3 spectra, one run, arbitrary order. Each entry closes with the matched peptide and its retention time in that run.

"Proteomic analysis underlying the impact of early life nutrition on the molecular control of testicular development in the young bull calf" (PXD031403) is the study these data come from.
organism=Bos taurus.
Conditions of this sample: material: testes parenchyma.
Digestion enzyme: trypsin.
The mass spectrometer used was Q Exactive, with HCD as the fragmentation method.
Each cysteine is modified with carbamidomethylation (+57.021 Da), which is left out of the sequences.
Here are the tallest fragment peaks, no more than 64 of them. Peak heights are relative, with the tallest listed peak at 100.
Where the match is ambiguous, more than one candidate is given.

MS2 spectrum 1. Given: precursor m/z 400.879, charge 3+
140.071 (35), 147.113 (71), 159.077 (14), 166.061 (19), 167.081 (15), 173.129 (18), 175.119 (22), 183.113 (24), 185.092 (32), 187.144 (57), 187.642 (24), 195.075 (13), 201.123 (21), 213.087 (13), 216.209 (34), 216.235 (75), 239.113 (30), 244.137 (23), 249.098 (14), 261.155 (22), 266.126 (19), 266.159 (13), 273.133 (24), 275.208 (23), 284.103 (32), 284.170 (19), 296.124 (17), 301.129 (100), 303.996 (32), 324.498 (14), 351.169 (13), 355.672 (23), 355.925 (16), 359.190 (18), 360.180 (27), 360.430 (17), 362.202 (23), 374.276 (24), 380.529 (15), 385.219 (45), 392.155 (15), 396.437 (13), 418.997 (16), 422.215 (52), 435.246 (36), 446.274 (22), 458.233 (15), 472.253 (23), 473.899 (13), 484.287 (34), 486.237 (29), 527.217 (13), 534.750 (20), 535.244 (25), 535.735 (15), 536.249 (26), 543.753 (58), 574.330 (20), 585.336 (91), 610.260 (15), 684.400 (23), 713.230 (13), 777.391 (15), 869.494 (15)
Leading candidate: ETTGGAVTVTHK (99%)
Fragment matches:
140.071 35 none
147.113 71 y1
159.077 14 none
166.061 19 none
167.081 15 none
173.129 18 none
175.119 22 none
183.113 24 none
185.092 32 none
187.144 57 none
187.642 24 none
195.075 13 none
201.123 21 none
213.087 13 b2-H2O
216.209 34 none
216.235 75 none
239.113 30 none
244.137 23 none
249.098 14 none
261.155 22 none
266.126 19 none
266.159 13 y2-H2O
273.133 24 none
275.208 23 none
284.103 32 none
284.170 19 y2
296.124 17 none
301.129 100 none
303.996 32 none
324.498 14 none
351.169 13 none
355.672 23 none
355.925 16 none
359.190 18 none
360.180 27 none
360.430 17 none
362.202 23 none
374.276 24 none
380.529 15 none
385.219 45 y3
392.155 15 none
396.437 13 none
418.997 16 none
422.215 52 none
435.246 36 y9^2
446.274 22 none
458.233 15 none
472.253 23 none
473.899 13 none
484.287 34 y4
486.237 29 none
527.217 13 none
534.750 20 none
535.244 25 none
535.735 15 none
536.249 26 none
543.753 58 none
574.330 20 none
585.336 91 y5
610.260 15 none
684.400 23 y6
713.230 13 none
777.391 15 none
869.494 15 y9
RT: 17.9 min

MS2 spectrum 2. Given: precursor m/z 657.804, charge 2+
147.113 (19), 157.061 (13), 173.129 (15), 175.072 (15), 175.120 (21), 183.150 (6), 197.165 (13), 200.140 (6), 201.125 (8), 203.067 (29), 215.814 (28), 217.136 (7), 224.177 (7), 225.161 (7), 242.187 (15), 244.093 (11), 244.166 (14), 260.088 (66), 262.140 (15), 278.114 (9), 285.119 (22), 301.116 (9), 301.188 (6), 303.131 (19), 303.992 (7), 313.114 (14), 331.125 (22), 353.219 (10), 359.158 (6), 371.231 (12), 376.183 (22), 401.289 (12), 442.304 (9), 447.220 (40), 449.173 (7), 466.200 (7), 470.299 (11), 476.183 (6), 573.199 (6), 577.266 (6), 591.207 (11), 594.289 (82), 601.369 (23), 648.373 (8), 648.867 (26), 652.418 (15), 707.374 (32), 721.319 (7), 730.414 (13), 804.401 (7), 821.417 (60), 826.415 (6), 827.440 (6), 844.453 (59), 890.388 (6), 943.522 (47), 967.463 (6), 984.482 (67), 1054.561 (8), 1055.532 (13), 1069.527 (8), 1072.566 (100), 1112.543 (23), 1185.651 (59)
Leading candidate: SDGAYNIFANDK (99%)
Fragment matches:
147.113 19 y1
157.061 13 none
173.129 15 none
175.072 15 a2
175.120 21 none
183.150 6 none
197.165 13 none
200.140 6 none
201.125 8 none
203.067 29 b2
215.814 28 none
217.136 7 none
224.177 7 none
225.161 7 none
242.187 15 none
244.093 11 int. DGA
244.166 14 none
260.088 66 b3
262.140 15 y2
278.114 9 int. YN
285.119 22 none
301.116 9 int. AND
301.188 6 none
303.131 19 a4
303.992 7 none
313.114 14 b4-H2O
331.125 22 b4
353.219 10 none
359.158 6 y3-NH3
371.231 12 none
376.183 22 y3
401.289 12 none
442.304 9 none
447.220 40 y4
449.173 7 none
466.200 7 none
470.299 11 none
476.183 6 b5-H2O
573.199 6 none
577.266 6 y5-NH3
591.207 11 b6-NH3
594.289 82 y5
601.369 23 none
648.373 8 none
648.867 26 none
652.418 15 none
707.374 32 y6
721.319 7 b7
730.414 13 none
804.401 7 none
821.417 60 y7
826.415 6 none
827.440 6 none
844.453 59 none
890.388 6 none
943.522 47 none
967.463 6 y8-NH3
984.482 67 y8
1054.561 8 none
1055.532 13 none
1069.527 8 none
1072.566 100 none
1112.543 23 y10
1185.651 59 none
Probable second peptide in the scan: KLEVNEAELLR (2+), giving 175.120 = y1 | 242.187 = b2 | 371.231 = b3 | 401.289 = y3 | 470.299 = b4 | 601.369 = y5 | 730.414 = y6 | 844.453 = y7 | 943.522 = y8 | 1072.566 = y9 | 1185.651 = y10
RT: 57.5 min

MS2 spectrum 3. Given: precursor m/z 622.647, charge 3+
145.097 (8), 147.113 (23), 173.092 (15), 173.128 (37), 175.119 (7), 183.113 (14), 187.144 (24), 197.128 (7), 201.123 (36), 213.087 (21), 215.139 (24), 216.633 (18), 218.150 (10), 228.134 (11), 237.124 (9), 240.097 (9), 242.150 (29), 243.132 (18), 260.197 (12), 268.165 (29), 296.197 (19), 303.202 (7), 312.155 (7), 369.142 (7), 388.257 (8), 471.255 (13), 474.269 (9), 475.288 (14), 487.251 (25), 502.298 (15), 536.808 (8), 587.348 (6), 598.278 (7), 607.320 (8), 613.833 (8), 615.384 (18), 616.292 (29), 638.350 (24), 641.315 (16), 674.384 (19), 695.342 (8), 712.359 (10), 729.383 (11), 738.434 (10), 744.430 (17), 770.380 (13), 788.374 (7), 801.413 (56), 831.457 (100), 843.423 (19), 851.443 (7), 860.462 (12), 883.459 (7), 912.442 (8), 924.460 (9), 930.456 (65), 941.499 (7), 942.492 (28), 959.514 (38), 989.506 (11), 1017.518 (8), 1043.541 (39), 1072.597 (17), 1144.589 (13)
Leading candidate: VQANLDAPDVNIEGPDAK (99%)
Fragment matches:
145.097 8 none
147.113 23 y1
173.092 15 none
173.128 37 none
175.119 7 none
183.113 14 none
187.144 24 none
197.128 7 none
201.123 36 y2-NH3
213.087 21 none
215.139 24 none
216.633 18 none
218.150 10 y2
228.134 11 b2
237.124 9 none
240.097 9 none
242.150 29 none
243.132 18 none
260.197 12 none
268.165 29 none
296.197 19 none
303.202 7 none
312.155 7 int. PDV
369.142 7 none
388.257 8 none
471.255 13 none
474.269 9 none
475.288 14 none
487.251 25 y5
502.298 15 none
536.808 8 none
587.348 6 none
598.278 7 y6-H2O
607.320 8 none
613.833 8 none
615.384 18 none
616.292 29 y6
638.350 24 none
641.315 16 b6
674.384 19 none
695.342 8 b7-NH3
712.359 10 b7
729.383 11 y7
738.434 10 none
744.430 17 none
770.380 13 none
788.374 7 none
801.413 56 none
831.457 100 none
843.423 19 y8
851.443 7 none
860.462 12 none
883.459 7 none
912.442 8 none
924.460 9 none
930.456 65 none
941.499 7 none
942.492 28 y9
959.514 38 none
989.506 11 none
1017.518 8 none
1043.541 39 none
1072.597 17 none
1144.589 13 none
Probable second peptide in the scan: ATLQSELNQIK (2+), giving 173.092 = b2 | 260.197 = y2 | 388.257 = y3 | 502.298 = y4 | 615.384 = y5 | 744.430 = y6 | 831.457 = y7 | 959.514 = y8 | 1072.597 = y9
RT: 59.9 min